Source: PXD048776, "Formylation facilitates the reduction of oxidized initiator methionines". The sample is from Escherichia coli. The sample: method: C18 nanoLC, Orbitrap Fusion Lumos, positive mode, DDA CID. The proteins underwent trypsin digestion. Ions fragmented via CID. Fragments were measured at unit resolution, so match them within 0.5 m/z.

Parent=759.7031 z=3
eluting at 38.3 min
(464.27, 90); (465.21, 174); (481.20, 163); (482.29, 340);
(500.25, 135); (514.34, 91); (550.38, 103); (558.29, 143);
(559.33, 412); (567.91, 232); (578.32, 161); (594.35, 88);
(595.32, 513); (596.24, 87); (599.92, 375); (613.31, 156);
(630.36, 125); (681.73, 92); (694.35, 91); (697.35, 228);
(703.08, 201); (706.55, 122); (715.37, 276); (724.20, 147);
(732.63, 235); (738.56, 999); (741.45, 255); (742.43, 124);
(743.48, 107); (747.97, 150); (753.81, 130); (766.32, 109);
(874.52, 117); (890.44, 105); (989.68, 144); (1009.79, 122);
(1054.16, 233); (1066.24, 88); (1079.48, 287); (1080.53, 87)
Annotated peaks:
559.33 → y5
630.36 → y6 +A
890.44 → y8 +M[Oxidation]L
514.34 → y9²⁺ +H
599.92 → y11²⁺ +GN
874.52 → y16²⁺
989.68 → y18²⁺ +DD
1054.16 → y19²⁺ +E
766.32 → b7
1079.48 → b10 +VVD
694.35 → b13²⁺ +GNH
1009.79 → b19²⁺
1066.24 → b20²⁺ +L
613.31 → y6-NH3
753.81 → precursor-H2O³⁺
1080.53 → b10 13C
Ranking:
- AVEDDHVVVDGNHM[Oxidation]LAGQNLK, probability 99%
Modified residues: oxidation on M14
Theoretical neutral mass: 2276.0855 Da
Error: +0.8 ppm
Intensity explained: 34%
Protein: FKBP-type peptidyl-prolyl cis-trans isomerase SlyD (slyD, P0A9L1)
Position in protein: 111-131
Organism: Escherichia coli
Neutral mass: 2276.087 Da
Cleavage: one end was not made by the enzyme
Order not fixed by the main ion series: A1-V2, H6-V7, V8-D10, G11-N12, M14-L15, G17-N19